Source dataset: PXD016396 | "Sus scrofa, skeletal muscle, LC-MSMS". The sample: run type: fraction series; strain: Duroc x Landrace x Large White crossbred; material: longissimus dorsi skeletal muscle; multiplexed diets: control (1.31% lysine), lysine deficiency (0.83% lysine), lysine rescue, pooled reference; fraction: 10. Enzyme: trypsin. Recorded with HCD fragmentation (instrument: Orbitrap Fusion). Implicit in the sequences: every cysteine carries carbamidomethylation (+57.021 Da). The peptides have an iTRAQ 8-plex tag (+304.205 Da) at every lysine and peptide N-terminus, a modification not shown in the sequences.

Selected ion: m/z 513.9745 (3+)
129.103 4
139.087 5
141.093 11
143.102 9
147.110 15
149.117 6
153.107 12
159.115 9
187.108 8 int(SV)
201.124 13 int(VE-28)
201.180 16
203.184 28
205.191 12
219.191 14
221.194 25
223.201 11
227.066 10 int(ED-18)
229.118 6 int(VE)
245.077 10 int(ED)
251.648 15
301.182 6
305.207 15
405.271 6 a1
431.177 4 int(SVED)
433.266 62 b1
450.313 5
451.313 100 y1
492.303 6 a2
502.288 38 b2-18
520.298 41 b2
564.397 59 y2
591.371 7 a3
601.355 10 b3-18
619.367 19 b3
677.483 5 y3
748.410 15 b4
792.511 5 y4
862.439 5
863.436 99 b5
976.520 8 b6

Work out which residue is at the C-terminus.
K (lysine).

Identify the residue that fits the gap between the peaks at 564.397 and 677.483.
The residue mass of leucine or isoleucine (L/I) is 113.084, which matches the gap of 113.086.

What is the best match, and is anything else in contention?
QSVEDILK (prob. 0.99)

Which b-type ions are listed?
b1, b2, b3, b4, b5 and b6.

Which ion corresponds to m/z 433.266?
The identity of the m/z 433.266 peak is b1: the first residue (Q), charge 1+.

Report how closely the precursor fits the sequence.
The error is -7.3 ppm, given a calculated m/z of 513.9783.